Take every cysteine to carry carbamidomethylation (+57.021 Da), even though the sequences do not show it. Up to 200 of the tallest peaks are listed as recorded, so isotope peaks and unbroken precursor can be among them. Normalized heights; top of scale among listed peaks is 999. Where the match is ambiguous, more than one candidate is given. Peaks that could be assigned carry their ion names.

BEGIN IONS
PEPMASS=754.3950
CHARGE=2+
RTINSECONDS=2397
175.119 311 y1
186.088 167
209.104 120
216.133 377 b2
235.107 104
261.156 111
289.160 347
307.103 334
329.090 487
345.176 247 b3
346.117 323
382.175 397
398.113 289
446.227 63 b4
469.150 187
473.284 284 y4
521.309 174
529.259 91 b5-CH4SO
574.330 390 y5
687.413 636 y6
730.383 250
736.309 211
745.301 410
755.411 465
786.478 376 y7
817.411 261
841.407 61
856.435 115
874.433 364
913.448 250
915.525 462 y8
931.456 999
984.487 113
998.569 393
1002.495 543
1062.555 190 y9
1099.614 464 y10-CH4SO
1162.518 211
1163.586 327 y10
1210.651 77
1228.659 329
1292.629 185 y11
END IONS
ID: SKETM(ox)EVLTGQIR 99%
Mods: oxidation on M5; Formula: C62H110N18O23S; Calculated monoisotopic mass: 1506.7712 Da; Error: +2.8 ppm; Share of listed intensity explained: 35%; Cleavages seen: 9 of 12; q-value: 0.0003; Organism: Salmo salar; Residues the ladder does not order: S1-K2, G10-I12

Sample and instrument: Organism of origin: Salmo salar. Conditions of this sample: material: blood plasma. Proteins were cut into peptides with trypsin. MS instrument: Q Exactive.